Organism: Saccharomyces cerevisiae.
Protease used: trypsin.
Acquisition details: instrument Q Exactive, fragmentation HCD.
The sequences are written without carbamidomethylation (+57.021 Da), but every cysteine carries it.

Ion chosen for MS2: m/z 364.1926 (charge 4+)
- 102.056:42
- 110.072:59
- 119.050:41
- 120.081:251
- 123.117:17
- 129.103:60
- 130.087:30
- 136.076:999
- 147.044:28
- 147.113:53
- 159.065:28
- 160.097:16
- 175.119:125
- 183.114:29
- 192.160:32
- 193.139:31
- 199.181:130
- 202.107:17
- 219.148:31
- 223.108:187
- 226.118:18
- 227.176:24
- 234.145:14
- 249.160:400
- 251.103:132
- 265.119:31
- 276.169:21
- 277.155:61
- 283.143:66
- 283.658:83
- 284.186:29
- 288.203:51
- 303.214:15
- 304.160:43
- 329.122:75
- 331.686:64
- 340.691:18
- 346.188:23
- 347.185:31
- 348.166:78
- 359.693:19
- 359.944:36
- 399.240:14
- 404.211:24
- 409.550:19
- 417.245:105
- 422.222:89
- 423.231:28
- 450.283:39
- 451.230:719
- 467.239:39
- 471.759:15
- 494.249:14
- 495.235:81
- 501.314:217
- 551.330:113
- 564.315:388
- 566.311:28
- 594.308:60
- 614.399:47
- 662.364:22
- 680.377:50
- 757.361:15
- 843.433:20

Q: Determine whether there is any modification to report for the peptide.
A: None.

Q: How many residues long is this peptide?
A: Peptide length = 11 residues.

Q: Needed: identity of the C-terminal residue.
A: K, lysine.

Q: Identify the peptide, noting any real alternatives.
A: QVHFVYETFRK [90%]

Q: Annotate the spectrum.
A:
m/z 147.113: y1
m/z 303.214: y2
m/z 450.283: y3
m/z 551.330: y4
m/z 276.169: y4^2
m/z 680.377: y5
m/z 340.691: y5^2
m/z 843.433: y6
m/z 422.222: y6^2
m/z 471.759: y7^2
m/z 409.550: y9^3
m/z 129.103: y1-18
m/z 130.087: y1-17
m/z 662.364: y5-18
m/z 331.686: y5-18^2
m/z 347.185: b3-18
m/z 348.166: b3-17
m/z 494.249: b4-18
m/z 495.235: b4-17
m/z 594.308: b5-17
m/z 757.361: b6-17
m/z 359.693: precursor-18^4
m/z 102.056: E immonium
m/z 110.072: H immonium
m/z 120.081: F immonium
m/z 136.076: Y immonium

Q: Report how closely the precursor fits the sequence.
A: Theoretical m/z 364.1951; mass error -6.9 ppm.

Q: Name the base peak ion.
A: The ion Y immonium accounts for m/z 136.076: the immonium ion of tyrosine.